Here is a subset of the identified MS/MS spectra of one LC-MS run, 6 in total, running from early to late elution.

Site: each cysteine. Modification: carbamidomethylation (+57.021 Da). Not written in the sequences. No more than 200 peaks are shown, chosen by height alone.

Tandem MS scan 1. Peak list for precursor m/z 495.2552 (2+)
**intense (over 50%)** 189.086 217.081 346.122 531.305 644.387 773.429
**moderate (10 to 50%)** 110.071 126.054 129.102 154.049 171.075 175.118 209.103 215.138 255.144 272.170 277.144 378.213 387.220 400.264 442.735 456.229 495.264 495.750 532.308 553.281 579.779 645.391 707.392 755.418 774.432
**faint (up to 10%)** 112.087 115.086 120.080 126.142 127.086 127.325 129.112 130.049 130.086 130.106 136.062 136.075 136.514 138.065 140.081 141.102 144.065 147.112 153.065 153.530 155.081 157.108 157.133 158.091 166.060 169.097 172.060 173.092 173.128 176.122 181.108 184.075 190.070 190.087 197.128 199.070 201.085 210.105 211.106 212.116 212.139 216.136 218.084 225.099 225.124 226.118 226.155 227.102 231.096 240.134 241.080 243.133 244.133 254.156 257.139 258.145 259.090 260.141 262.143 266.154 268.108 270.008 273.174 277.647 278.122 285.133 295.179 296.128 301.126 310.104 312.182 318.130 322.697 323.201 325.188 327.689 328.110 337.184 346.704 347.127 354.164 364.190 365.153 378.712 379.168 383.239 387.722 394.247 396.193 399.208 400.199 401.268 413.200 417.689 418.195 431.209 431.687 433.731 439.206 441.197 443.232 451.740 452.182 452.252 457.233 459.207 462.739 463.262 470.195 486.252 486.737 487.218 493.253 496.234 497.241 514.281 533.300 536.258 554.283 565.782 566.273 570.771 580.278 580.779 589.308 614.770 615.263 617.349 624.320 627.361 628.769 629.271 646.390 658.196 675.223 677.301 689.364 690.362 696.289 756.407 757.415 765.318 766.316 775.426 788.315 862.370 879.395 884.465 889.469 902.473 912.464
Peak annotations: 175.118 [y1], 272.170 [y2], 400.264 [y3], 531.305 [y4], 266.154 [y4(2+)], 644.387 [y5], 322.697 [y5(2+)], 773.429 [y6], 387.220 [y6(2+)], 902.473 [y7], 451.740 [y7(2+)], 217.081 [b2], 346.122 [b3], 459.207 [b4], 157.108 [y1-H2O], 158.091 [y1-NH3], 255.144 [y2-NH3], 383.239 [y3-NH3], 514.281 [y4-NH3], 627.361 [y5-NH3], 755.418 [y6-H2O], 756.407 [y6-NH3], 378.213 [y6-H2O(2+)], 884.465 [y7-H2O], 442.735 [y7-H2O(2+)], 199.070 [b2-H2O], 328.110 [b3-H2O], 441.197 [b4-H2O], 189.086 [a2], 318.130 [a3], 431.209 [a4], 486.252 [precursor-H2O(2+)], 486.737 [precursor-NH3(2+)], 215.138 [int(EI-CO)], 225.124 [int(EI-H2O)], 226.155 [int(KP)], 231.096 [int(EE-CO)], 241.080 [int(EE-H2O)], 243.133 [int(EI)], 259.090 [int(EE)], 260.141 [int(MK)], 112.087 [Imm-R-NH3], 129.112 [Imm-R], 176.122 [y1 13C], 190.087 [a2 13C], 218.084 [b2 13C], 273.174 [y2 13C], 323.201 [y5(2+) 13C], 347.127 [b3 13C], 378.712 [y6-H2O(2+) 13C], 387.722 [y6(2+) 13C], 401.268 [y3 13C], 532.308 [y4 13C], 645.391 [y5 13C], 646.390 [y5 13C2], 757.415 [y6-NH3 13C], 774.432 [y6 13C]
Top hit: SEEIMKPR (very high)
Error: -5.4 ppm | Explained intensity: 63% | Bonds covered: 7 of 7 | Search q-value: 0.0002 | Observed mass: 988.496 Da

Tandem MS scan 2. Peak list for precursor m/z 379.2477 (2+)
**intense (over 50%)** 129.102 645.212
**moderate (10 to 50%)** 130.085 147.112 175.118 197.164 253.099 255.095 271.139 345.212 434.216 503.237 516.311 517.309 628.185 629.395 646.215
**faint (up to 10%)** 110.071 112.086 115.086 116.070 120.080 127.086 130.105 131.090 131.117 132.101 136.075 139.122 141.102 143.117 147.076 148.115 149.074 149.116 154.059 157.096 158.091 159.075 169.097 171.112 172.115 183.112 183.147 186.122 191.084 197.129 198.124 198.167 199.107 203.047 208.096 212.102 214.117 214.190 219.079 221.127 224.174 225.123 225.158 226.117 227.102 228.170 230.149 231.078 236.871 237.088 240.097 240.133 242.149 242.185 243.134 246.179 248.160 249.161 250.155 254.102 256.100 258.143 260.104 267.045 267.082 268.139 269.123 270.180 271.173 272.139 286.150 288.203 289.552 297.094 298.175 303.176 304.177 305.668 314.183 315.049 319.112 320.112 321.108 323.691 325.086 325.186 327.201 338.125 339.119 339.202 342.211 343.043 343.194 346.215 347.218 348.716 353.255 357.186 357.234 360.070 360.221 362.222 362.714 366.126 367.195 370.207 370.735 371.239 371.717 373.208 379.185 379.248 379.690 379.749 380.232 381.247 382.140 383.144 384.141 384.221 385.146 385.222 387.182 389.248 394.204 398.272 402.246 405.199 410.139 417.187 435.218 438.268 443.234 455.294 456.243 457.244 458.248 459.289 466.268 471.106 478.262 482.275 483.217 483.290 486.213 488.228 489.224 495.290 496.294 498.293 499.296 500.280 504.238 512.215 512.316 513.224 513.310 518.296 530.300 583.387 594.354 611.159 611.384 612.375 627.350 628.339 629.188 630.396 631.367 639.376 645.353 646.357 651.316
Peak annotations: 147.112 [y1], 246.179 [y2], 360.221 [y3], 459.289 [y4], 230.149 [y4(2+)], 516.311 [y5], 629.395 [y6], 242.185 [b2], 398.272 [b4], 512.316 [b5], 611.384 [b6], 129.102 [y1-H2O], 130.085 [y1-NH3], 228.170 [y2-H2O], 342.211 [y3-H2O], 343.194 [y3-NH3], 224.174 [b2-H2O], 225.158 [b2-NH3], 381.247 [b4-NH3], 495.290 [b5-NH3], 594.354 [b6-NH3], 214.190 [a2], 583.387 [a6], 370.735 [precursor-NH3(2+)], 379.248 [precursor(2+)], 270.180 [int(LGV)], 271.139 [int(GVN)], 370.207 [int(GVNV)], 384.221 [int(LGVN)], 130.105 [y1-H2O 13C], 131.090 [y1-NH3 13C], 148.115 [y1 13C], 371.239 [precursor-NH3(2+) 13C], 379.749 [precursor(2+) 13C], 385.222 [int(LGVN) 13C], 496.294 [b5-NH3 13C], 630.396 [y6 13C]
Top hit: KLGVNVK (very high)
Error: -6.5 ppm | Explained intensity: 33% | Bonds covered: 6 of 6 | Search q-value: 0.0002 | Observed mass: 756.481 Da

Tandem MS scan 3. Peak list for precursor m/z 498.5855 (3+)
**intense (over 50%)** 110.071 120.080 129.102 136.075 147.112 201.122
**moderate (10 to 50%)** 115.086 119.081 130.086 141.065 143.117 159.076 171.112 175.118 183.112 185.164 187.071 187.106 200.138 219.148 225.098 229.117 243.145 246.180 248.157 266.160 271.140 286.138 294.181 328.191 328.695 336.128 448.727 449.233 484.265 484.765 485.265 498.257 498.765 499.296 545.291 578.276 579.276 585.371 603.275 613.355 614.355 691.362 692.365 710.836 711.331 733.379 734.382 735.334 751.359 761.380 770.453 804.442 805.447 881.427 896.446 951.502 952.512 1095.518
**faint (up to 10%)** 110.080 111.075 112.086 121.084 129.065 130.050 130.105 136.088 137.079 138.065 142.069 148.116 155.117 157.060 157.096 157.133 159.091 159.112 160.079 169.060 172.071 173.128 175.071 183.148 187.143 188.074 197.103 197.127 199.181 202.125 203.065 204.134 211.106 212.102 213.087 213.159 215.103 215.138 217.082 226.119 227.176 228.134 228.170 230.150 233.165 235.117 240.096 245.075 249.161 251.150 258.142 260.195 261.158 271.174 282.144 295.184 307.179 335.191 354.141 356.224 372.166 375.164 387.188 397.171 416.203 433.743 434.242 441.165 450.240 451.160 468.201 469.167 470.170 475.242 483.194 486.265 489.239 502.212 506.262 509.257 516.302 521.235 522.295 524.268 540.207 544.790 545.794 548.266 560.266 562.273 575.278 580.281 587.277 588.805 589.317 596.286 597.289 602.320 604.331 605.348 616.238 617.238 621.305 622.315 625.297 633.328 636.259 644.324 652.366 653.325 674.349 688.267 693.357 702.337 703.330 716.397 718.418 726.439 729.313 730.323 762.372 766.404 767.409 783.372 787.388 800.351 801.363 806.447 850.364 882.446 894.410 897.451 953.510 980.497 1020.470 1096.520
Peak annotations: 147.112 [y1], 246.180 [y2], 524.268 [y4], 652.366 [y5], 766.404 [y6], 881.427 [y7], 980.497 [y8], 1095.518 [y9], 548.266 [y9(2+)], 229.117 [b2], 286.138 [b3], 129.102 [y1-H2O], 130.086 [y1-NH3], 228.170 [y2-H2O], 506.262 [y4-H2O], 211.106 [b2-H2O], 201.122 [a2], 258.142 [a3], 521.235 [int(DNKY)], 136.075 [Imm-Y], 130.105 [y1-H2O 13C], 137.079 [Imm-Y 13C], 148.116 [y1 13C], 202.125 [a2 13C], 767.409 [y6 13C], 1096.520 [y9 13C]
Top hit: VEGLDVDNKYDVK (very high)
Error: -4.2 ppm | Explained intensity: 23% | Bonds covered: 10 of 12 | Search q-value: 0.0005 | Observed mass: 1492.735 Da

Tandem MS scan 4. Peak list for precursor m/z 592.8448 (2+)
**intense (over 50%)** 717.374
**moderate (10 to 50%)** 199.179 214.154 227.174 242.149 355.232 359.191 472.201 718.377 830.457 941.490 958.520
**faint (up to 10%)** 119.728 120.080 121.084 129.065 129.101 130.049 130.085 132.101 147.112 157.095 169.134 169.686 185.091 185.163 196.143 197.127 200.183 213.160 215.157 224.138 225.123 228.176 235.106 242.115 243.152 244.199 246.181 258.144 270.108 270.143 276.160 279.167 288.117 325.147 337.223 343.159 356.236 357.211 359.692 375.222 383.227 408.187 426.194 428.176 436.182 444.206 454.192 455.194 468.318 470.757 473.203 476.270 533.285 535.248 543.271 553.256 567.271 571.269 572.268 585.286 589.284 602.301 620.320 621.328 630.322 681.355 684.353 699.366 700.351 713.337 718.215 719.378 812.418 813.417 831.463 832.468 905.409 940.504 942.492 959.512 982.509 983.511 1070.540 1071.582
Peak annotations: 147.112 [y1], 246.181 [y2], 375.222 [y3], 476.270 [y4], 533.285 [y5], 620.320 [y6], 717.374 [y7], 359.191 [y7(2+)], 830.457 [y8], 958.520 [y9], 227.174 [b2], 355.232 [b3], 468.318 [b4], 129.101 [y1-H2O], 130.085 [y1-NH3], 357.211 [y3-H2O], 258.144 [y5-H2O(2+)], 699.366 [y7-H2O], 700.351 [y7-NH3], 940.504 [y9-H2O], 941.490 [y9-NH3], 470.757 [y9-H2O(2+)], 337.223 [b3-H2O], 199.179 [a2], 157.095 [int(PS-CO)], 185.091 [int(PS)], 214.154 [int(IQ-CO)], 242.149 [int(IQ)], 270.108 [int(GTE-H2O)], 288.117 [int(GTE)], 343.159 [int(PSGT)], 472.201 [int(PSGTE)], 571.269 [int(PSGTEV)], 200.183 [a2 13C], 215.157 [int(IQ-CO) 13C], 228.176 [b2 13C], 243.152 [int(IQ) 13C], 356.236 [b3 13C], 359.692 [y7(2+) 13C], 473.203 [int(PSGTE) 13C], 572.268 [int(PSGTEV) 13C], 621.328 [y6 13C], 718.377 [y7 13C], 719.378 [y7 13C2], 831.463 [y8 13C], 832.468 [y8 13C2], 942.492 [y9-NH3 13C]
Top hit: IIQIPSGTEVK (very high)
Error: -5.2 ppm | Explained intensity: 83% | Bonds covered: 9 of 10 | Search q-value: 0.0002 | Observed mass: 1183.675 Da

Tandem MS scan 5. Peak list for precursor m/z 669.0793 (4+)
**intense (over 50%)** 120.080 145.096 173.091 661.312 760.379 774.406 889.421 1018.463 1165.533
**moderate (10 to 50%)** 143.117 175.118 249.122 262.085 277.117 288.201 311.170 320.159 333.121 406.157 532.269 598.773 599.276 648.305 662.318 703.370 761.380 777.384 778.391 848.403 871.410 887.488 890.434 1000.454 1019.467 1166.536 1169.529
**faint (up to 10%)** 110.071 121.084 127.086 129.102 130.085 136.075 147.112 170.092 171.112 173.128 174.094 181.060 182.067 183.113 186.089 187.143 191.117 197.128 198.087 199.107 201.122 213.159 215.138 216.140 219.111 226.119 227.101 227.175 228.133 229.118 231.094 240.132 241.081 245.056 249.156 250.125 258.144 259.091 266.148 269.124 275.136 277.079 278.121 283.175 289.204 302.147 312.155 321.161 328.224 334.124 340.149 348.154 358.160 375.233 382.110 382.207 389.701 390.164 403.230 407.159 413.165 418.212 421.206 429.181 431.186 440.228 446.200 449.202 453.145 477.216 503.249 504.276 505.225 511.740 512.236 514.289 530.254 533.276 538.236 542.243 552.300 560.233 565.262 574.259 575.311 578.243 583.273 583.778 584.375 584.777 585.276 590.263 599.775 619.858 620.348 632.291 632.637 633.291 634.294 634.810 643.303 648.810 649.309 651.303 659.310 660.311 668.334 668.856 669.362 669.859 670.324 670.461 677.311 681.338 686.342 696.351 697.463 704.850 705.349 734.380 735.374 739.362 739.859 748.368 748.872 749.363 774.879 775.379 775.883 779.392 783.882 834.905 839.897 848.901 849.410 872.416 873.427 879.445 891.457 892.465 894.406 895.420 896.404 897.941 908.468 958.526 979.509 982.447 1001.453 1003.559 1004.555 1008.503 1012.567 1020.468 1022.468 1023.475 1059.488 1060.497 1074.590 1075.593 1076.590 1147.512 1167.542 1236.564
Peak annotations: 147.112 [y1], 552.300 [y4], 681.338 [y5], 778.391 [y6], 389.701 [y6(2+)], 879.445 [y7], 440.228 [y7(2+)], 1059.488 [b9], 598.773 [b10(2+)], 648.305 [b11(2+)], 704.850 [b12(2+)], 748.368 [b13(2+)], 783.882 [b14(2+)], 848.403 [b15(2+)], 897.941 [b16(2+)], 632.637 [b17(3+)], 129.102 [y1-H2O], 130.085 [y1-NH3], 258.144 [y2-H2O], 760.379 [y6-H2O], 590.263 [b10-NH3(2+)], 739.362 [b13-H2O(2+)], 774.879 [b14-H2O(2+)], 839.897 [b15-NH3(2+)], 889.421 [b16-NH3(2+)], 390.164 [int(PEY)], 503.249 [int(PEYI)], 632.291 [int(PEYIE)], 110.071 [Imm-H], 136.075 [Imm-Y], 599.276 [b10(2+) 13C], 599.775 [b10(2+) 13C2], 648.810 [b11(2+) 13C], 649.309 [b11(2+) 13C2], 705.349 [b12(2+) 13C], 739.859 [b13-H2O(2+) 13C], 748.872 [b13(2+) 13C], 761.380 [y6-H2O 13C], 775.379 [b14-H2O(2+) 13C], 775.883 [b14-H2O(2+) 13C2], 779.392 [y6 13C], 848.901 [b15(2+) 13C], 849.410 [b15(2+) 13C2], 1060.497 [b9 13C]
Top hit: NPYRNDIADHVISAEVTPEYIEK (very high)
Error: -7.5 ppm | Explained intensity: 24% | Bonds covered: 12 of 22 | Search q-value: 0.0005 | Observed mass: 2672.288 Da

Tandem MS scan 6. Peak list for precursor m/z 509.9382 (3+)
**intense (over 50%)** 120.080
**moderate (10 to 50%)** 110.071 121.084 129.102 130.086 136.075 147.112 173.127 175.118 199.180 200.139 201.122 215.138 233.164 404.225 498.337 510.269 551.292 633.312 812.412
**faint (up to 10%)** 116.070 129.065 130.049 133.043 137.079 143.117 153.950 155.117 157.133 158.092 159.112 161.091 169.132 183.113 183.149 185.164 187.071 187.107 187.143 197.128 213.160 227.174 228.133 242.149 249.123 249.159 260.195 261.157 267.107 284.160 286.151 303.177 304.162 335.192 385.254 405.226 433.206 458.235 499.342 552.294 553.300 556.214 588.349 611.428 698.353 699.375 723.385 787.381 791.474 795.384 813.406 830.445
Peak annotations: 175.118 [y1], 303.177 [y2], 404.225 [y3], 551.292 [y4], 698.353 [y5], 812.412 [y6], 200.139 [b2], 588.349 [b5], 830.445 [b7], 158.092 [y1-NH3], 286.151 [y2-NH3], 795.384 [y6-NH3], 183.113 [b2-NH3], 458.235 [b4-NH3], 699.375 [b6-NH3], 120.080 [Imm-F], 121.084 [Imm-F 13C], 405.226 [y3 13C], 552.294 [y4 13C], 553.300 [y4 13C2]
Top hit: KAFQLQNFFTQR (very high)
Error: -4.3 ppm | Explained intensity: 38% | Bonds covered: 8 of 11 | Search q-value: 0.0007 | Observed mass: 1526.793 Da

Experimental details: Digestion enzyme: trypsin. Acquisition: HCD on Orbitrap Exploris 480.